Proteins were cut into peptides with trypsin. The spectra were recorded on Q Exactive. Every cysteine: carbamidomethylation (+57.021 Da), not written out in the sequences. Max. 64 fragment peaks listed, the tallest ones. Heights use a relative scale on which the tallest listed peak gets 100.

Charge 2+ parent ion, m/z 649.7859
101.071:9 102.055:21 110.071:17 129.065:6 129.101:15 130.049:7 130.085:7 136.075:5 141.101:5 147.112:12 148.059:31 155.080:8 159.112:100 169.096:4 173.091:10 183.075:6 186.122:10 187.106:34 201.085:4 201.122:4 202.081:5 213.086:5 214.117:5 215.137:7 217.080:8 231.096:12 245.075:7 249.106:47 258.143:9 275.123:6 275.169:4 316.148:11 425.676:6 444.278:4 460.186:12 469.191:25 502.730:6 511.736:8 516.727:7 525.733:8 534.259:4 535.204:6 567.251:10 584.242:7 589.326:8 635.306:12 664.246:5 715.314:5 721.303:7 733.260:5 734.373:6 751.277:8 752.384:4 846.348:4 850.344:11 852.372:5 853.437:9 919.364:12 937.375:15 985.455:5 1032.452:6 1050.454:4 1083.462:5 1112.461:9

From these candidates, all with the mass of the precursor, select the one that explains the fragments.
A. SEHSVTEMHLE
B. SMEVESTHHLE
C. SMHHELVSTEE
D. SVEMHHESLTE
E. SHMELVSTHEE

Answer: D

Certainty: confident
Fragment ions:
159.112 a2
249.106 y2
187.106 b2
148.059 y1
469.191 b8 2+
102.055 immonium E
110.071 immonium H
937.375 b8
460.186 b8-H2O 2+
231.096 y2-H2O
919.364 b8-H2O
316.148 b3
850.344 b7
567.251 b10-H2O 2+
1112.461 y9
217.080 internal-ES
525.733 b9 2+
130.049 y1-H2O
721.303 b6
215.137 internal-LT
516.727 b9-H2O 2+
584.242 b5
425.676 b7 2+
535.204 internal-EMHH
1032.452 b9-H2O
275.123 internal-HH
715.314 y6
852.372 y7
1050.454 b9
201.122 internal-SL
169.096 b2-H2O